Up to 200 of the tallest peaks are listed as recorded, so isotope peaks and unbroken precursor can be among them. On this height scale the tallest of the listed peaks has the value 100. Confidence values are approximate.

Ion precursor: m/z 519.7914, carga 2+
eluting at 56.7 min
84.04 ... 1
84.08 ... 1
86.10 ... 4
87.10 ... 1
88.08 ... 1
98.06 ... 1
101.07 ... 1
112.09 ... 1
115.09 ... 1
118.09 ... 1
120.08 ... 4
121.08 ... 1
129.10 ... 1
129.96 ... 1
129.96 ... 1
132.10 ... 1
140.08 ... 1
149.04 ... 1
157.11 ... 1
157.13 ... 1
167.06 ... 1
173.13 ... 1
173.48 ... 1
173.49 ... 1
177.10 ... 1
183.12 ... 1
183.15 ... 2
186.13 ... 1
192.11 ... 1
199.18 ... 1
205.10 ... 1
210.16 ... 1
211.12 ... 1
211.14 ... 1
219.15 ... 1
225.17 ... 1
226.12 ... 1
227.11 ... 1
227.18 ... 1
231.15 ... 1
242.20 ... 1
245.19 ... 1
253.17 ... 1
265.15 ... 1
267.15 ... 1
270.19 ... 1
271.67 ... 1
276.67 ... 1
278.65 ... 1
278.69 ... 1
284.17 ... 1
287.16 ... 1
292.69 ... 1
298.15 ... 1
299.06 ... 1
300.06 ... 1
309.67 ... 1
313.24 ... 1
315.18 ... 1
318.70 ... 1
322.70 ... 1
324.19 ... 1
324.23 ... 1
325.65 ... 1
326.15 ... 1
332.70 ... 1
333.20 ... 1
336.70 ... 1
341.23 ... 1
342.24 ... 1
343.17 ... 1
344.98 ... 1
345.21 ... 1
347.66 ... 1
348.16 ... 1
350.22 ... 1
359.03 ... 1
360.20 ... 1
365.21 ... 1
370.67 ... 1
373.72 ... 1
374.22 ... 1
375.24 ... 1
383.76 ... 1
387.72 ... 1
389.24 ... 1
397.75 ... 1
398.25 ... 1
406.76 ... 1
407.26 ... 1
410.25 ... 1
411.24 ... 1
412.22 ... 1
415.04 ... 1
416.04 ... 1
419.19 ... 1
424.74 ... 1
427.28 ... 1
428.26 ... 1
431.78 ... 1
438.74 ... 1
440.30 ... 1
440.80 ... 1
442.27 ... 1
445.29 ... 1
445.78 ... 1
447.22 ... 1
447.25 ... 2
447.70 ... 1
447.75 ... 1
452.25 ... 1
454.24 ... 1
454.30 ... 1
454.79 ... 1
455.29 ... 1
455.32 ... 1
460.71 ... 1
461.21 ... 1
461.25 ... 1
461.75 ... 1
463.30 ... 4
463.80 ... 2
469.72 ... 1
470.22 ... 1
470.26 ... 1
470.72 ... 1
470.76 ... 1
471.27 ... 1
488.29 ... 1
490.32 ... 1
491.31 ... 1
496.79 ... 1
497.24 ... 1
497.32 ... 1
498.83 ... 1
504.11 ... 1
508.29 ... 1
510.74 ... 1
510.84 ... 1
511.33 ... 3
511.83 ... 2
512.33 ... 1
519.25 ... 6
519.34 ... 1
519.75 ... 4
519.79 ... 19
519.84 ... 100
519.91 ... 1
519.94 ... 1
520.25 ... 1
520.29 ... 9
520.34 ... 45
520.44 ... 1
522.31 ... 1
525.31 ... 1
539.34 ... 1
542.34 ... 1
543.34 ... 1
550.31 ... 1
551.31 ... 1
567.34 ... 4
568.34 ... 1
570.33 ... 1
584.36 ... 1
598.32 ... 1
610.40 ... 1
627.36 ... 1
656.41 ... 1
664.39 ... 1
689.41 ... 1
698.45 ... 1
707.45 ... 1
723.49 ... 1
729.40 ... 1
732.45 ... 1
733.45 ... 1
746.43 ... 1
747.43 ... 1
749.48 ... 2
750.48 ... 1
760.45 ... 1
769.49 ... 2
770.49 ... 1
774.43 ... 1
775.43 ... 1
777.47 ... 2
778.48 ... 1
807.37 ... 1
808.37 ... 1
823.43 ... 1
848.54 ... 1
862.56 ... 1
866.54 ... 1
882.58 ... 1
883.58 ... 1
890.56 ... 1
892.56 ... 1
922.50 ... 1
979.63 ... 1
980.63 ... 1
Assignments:
118.09	y1 +V
265.15	y2 +F
412.22	y3 +F
343.17	b3 +RAD
471.27	b4 +K
570.33	b5 +V
627.36	b6 +G
774.43	b7 +F
387.72	b7^2
461.25	b8^2 +F
211.12	b2-NH3
326.15	b3-NH3
454.24	b4-NH3
276.67	b5-H2O^2
452.25	b8-H2O^2
315.18	a3
542.34	a5
746.43	a7
519.79	parent^2
84.08	K-NH3 immonium
112.09	R-NH3 immonium
120.08	F immonium
121.08	F immonium iso1
543.34	a5 iso1
747.43	a7 iso1
775.43	b7 iso1
Rank 1: RADKVGFFV
How sure: 0.90
Other candidates: n/a
Modifications: none
Calculated monoisotopic mass: 1037.5658 Da
Intensity explained: 12%
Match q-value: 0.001
From protein: Structural maintenance of chromosomes protein 5 (SMC5, Q8IY18)
Position in protein: 106-114
Organism: Homo sapiens
Precursor neutral mass: 1037.568 Da
Order not fixed by the main ion series: R1-D3
Looks chimeric with: RLASRPLLL (2+), giving y1 132.10, y2 245.19, b2 270.19, b3 341.23, b4 428.26, y4 455.32, b5 584.36, y6 698.45, y7 769.49, y8 882.58

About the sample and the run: In terms of species, the sample is from Homo sapiens. Experimental condition: run type: fraction series; strain: SK-N-MC expressing HLA-A*02:01; material: cells; health: Ewing sarcoma; treatment: interferon gamma; dose: 100 IU/mL; time: 24 h; extract: HLA class I peptides (bb7.2 immunoprecipitation); fraction: 4. Keep in mind that nobody digested this sample with a protease before measuring it. Measured on Orbitrap Fusion (HCD).